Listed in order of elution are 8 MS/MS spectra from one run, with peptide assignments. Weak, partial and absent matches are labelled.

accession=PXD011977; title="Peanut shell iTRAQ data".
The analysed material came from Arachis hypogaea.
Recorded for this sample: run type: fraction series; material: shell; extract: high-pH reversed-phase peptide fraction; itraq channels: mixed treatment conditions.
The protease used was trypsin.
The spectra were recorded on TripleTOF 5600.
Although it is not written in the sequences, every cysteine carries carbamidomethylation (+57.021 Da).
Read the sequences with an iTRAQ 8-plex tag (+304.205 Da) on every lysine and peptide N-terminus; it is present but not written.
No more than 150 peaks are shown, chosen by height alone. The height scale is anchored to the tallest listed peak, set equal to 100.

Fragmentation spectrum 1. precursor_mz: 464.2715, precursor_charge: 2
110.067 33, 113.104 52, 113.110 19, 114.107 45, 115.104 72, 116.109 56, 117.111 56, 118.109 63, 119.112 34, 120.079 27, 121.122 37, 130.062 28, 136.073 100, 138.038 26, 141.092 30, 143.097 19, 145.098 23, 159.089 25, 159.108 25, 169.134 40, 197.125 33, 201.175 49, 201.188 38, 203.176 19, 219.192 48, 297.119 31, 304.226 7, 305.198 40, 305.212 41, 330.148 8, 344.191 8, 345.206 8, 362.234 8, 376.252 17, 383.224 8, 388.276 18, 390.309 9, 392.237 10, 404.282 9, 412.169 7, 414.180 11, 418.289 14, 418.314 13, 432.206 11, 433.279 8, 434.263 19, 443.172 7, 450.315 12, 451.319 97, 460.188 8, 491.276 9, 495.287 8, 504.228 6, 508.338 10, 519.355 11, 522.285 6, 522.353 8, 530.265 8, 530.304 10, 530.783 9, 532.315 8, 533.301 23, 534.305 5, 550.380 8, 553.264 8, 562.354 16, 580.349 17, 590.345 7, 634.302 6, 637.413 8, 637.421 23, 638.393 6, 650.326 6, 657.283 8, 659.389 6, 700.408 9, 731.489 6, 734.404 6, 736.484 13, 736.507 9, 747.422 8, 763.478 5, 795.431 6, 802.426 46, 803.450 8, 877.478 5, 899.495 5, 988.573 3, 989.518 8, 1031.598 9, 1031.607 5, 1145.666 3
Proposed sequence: no confident match

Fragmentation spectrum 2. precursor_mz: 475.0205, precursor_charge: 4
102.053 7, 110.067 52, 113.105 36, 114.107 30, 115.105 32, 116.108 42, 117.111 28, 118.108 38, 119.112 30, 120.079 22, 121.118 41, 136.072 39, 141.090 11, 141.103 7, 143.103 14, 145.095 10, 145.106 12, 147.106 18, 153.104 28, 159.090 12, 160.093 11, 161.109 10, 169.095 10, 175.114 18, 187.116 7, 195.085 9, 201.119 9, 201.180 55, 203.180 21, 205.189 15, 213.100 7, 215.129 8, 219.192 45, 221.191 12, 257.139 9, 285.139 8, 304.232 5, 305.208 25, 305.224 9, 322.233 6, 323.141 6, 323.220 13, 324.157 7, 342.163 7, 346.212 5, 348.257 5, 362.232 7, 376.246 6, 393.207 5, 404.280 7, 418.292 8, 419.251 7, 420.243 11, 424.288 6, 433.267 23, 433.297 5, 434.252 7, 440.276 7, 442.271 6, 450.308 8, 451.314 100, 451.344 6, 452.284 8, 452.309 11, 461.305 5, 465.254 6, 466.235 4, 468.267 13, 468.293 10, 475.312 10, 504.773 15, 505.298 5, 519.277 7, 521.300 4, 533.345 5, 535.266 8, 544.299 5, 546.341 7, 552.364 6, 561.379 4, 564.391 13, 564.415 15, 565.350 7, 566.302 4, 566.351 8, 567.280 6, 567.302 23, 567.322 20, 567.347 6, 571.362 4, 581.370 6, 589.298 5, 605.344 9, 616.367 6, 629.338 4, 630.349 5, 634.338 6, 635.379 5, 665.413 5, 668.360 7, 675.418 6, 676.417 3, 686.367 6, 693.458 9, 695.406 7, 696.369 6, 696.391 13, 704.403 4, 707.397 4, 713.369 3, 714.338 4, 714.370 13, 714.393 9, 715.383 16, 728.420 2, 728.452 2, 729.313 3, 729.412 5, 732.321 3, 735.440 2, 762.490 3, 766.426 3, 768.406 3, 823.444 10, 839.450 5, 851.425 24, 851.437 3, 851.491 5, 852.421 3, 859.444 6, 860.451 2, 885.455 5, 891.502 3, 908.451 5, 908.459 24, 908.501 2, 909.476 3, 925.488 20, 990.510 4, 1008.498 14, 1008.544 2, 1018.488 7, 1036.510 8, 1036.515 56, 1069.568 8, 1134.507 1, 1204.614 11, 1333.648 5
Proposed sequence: no reliable match

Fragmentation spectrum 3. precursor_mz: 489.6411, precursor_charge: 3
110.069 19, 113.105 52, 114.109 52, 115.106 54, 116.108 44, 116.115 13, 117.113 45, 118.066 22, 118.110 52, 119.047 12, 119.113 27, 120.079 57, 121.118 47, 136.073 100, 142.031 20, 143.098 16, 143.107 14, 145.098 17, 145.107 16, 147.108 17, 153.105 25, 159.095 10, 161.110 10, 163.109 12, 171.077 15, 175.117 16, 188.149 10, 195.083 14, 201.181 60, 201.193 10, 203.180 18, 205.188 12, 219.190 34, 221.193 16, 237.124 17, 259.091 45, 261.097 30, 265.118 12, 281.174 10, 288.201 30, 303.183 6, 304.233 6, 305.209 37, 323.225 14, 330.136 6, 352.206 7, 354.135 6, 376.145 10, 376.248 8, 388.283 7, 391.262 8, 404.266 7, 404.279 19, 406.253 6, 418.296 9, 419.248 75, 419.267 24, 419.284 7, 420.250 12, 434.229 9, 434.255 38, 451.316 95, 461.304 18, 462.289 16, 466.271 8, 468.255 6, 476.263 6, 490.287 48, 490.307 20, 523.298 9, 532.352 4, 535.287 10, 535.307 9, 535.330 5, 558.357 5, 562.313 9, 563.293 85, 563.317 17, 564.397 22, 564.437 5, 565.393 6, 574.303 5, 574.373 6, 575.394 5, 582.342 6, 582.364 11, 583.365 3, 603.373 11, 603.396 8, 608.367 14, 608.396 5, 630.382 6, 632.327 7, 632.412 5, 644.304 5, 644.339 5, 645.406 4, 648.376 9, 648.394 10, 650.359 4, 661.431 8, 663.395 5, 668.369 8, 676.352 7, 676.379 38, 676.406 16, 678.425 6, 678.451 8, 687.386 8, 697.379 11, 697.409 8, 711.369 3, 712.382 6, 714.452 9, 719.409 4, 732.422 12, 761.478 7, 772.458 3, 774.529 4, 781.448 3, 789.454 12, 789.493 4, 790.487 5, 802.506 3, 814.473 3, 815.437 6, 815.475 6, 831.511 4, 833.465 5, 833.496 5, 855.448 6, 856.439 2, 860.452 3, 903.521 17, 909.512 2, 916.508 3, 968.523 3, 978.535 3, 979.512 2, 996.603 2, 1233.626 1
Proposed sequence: EELLNLK, probability 80%
Ions assigned: 451.316 y1, 564.397 y2, 678.451 y3, 434.255 b1, 563.293 b2, 676.379 b3, 789.454 b4, 903.521 b5, 661.431 y3-NH3, 406.253 a1, 535.307 a2, 648.394 a3, 305.209 intact tag, 113.105 reporter, 114.109 reporter, 115.106 reporter, 116.108 reporter, 116.115 reporter, 117.113 reporter, 118.110 reporter, 119.113 reporter, 121.118 reporter

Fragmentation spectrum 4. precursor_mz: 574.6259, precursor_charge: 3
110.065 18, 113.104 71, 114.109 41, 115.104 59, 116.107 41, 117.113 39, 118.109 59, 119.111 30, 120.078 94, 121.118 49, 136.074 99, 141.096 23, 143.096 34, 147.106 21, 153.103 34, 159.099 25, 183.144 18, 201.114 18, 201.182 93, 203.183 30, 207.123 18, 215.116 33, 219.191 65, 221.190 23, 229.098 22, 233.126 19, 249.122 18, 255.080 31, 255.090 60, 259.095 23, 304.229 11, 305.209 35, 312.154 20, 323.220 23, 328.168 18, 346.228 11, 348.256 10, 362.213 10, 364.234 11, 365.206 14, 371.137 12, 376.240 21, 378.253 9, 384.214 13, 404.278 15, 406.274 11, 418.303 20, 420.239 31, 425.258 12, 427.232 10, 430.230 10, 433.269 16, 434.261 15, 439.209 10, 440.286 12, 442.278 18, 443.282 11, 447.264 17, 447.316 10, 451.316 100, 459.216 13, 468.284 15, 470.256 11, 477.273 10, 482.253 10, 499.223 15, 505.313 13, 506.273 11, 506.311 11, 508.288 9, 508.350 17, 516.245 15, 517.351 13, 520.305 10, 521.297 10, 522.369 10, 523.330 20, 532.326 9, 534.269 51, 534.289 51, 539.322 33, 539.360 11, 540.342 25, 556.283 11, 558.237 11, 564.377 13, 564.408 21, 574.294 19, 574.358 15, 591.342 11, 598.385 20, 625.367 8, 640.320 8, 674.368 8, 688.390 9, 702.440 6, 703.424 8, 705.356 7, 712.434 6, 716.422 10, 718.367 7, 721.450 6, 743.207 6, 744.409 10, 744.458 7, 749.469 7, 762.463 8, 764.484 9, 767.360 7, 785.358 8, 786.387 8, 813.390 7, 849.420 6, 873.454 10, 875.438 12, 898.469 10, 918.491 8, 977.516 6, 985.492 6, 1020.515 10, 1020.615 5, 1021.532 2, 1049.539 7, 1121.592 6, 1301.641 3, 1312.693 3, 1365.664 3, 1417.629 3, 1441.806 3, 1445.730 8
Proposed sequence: unassigned

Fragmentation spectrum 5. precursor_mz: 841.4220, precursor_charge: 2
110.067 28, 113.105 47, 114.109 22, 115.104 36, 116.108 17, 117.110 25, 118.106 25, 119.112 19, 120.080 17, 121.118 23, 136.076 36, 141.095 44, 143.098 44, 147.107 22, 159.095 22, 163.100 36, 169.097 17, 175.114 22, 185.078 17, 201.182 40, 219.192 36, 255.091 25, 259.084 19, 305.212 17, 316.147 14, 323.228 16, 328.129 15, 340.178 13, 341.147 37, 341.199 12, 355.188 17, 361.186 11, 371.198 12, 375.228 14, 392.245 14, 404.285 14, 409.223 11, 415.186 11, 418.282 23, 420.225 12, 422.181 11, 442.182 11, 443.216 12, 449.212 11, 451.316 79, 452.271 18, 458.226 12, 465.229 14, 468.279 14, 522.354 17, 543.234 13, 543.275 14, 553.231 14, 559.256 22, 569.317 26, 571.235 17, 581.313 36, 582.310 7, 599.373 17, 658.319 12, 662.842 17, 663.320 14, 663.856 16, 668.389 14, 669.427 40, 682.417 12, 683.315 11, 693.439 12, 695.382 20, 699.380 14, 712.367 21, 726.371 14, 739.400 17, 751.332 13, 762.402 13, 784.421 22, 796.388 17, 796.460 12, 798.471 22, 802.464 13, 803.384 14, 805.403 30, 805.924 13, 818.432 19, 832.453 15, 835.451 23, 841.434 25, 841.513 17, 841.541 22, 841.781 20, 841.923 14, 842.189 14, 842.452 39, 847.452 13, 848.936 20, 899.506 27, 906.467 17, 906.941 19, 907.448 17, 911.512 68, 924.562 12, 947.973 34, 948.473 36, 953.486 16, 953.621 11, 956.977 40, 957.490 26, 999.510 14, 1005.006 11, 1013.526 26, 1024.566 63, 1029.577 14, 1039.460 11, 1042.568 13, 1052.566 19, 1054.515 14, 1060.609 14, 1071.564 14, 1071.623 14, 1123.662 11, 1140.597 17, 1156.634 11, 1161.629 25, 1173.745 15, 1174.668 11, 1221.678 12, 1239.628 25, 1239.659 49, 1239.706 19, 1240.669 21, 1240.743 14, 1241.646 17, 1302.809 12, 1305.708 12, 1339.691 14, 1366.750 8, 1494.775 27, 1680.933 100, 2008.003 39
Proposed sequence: no reliable match

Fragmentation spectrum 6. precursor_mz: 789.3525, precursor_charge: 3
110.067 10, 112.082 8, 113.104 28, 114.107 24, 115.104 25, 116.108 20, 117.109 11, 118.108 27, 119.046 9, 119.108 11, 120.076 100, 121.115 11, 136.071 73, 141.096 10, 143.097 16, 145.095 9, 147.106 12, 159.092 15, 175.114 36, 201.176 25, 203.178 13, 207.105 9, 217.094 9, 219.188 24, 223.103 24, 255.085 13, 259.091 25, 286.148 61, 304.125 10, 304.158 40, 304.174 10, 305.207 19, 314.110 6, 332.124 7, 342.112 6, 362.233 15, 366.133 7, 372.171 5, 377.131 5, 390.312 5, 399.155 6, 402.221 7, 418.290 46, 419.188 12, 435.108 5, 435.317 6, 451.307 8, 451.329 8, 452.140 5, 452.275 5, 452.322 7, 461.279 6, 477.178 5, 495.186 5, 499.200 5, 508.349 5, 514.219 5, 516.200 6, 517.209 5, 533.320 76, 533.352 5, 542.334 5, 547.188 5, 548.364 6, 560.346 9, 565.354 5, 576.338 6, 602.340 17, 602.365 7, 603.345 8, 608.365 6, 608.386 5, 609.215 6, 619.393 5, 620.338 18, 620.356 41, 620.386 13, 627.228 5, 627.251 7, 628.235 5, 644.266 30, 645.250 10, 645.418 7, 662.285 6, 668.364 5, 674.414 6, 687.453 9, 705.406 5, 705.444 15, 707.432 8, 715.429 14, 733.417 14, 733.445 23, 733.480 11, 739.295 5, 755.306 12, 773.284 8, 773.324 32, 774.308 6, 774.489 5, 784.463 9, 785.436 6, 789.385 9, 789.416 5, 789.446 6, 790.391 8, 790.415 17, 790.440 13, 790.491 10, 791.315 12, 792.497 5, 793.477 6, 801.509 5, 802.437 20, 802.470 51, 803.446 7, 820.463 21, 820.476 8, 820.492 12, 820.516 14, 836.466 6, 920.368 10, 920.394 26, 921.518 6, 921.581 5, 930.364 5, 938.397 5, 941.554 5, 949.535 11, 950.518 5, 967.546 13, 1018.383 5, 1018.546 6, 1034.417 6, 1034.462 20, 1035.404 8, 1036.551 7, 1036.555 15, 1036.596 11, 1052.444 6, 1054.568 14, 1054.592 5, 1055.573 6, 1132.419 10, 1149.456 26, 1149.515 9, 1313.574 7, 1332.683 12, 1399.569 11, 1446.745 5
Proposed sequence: not identified

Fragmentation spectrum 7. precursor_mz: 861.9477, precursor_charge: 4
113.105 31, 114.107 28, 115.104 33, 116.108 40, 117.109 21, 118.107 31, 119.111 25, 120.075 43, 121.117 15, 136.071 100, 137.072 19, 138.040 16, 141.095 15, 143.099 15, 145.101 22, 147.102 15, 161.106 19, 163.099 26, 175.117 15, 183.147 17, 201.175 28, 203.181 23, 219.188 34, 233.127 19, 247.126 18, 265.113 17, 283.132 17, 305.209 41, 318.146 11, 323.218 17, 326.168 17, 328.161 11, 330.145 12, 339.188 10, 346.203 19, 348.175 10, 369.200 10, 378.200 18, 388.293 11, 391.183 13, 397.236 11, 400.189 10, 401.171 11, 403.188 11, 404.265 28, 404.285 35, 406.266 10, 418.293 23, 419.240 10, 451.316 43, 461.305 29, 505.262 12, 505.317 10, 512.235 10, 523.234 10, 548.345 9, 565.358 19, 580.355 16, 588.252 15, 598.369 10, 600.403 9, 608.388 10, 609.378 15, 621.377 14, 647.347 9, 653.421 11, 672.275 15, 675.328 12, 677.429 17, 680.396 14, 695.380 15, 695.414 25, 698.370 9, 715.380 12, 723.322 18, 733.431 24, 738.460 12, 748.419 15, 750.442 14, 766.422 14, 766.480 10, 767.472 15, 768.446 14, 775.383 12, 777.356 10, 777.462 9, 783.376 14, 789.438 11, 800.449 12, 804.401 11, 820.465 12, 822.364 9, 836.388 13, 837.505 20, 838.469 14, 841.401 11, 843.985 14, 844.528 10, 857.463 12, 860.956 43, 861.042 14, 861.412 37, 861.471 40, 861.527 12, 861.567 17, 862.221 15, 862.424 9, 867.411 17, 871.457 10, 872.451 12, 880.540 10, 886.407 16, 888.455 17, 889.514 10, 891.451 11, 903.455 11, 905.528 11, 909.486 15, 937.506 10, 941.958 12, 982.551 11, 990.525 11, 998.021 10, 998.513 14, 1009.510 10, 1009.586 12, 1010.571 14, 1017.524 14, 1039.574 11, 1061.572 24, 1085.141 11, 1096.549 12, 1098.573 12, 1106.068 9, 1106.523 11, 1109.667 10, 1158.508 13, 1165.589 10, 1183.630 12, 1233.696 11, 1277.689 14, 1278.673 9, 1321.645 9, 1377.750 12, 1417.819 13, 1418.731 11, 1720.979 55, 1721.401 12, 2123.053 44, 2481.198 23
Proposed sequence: unknown

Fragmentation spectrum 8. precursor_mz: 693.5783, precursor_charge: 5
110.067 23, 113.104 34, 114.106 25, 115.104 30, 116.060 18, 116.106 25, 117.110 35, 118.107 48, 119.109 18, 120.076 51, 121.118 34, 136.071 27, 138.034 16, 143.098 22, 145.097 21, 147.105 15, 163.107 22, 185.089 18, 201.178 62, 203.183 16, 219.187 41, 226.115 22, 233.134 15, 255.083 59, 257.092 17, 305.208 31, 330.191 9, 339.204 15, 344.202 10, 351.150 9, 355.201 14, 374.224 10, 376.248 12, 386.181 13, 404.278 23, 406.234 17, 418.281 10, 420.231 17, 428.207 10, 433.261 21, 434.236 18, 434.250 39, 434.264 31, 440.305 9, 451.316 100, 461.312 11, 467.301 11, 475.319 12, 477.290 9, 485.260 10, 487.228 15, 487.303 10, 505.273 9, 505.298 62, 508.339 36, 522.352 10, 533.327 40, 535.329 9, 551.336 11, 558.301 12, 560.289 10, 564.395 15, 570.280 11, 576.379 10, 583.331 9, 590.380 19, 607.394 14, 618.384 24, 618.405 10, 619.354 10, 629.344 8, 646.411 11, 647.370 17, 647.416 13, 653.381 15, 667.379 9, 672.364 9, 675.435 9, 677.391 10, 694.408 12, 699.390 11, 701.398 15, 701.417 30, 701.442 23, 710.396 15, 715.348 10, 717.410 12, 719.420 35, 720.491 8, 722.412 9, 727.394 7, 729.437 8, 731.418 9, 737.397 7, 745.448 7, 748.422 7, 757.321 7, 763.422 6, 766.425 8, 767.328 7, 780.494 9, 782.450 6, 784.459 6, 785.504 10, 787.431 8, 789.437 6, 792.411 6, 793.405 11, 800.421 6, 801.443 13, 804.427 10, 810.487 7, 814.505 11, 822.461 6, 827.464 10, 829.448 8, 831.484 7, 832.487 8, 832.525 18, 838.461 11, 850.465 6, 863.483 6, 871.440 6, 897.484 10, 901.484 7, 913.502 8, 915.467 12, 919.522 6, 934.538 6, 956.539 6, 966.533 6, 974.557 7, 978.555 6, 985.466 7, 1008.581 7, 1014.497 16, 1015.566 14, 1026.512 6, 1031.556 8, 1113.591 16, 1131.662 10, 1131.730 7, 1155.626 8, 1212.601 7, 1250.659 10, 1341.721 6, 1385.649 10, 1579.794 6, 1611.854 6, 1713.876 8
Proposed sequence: EALTLPSIGINPQLITFTHVTMESDK, probability 90%
Elemental formula: C141[13C]14H255N37[15N]2O47S | Mass error: -9.9 ppm | Matched intensity: 30% | From protein: Clathrin heavy chain (Ahy_B10g103140, A0A444X3L0) | Species: Arachis hypogaea
Ions assigned: 451.316 y1, 653.381 y3, 1014.497 y6, 1113.591 y7, 1250.659 y8, 800.421 y11++, 913.502 y13++, 434.250 b1, 505.298 b2, 618.384 b3, 719.420 b4, 832.525 b5, 701.417 b4-H2O, 814.505 b5-H2O, 477.290 a2, 590.380 a3, 339.204 internal PQL, 355.201 internal PSIG, 113.104 reporter, 114.106 reporter, 115.104 reporter, 116.106 reporter, 117.110 reporter, 118.107 reporter, 119.109 reporter, 121.118 reporter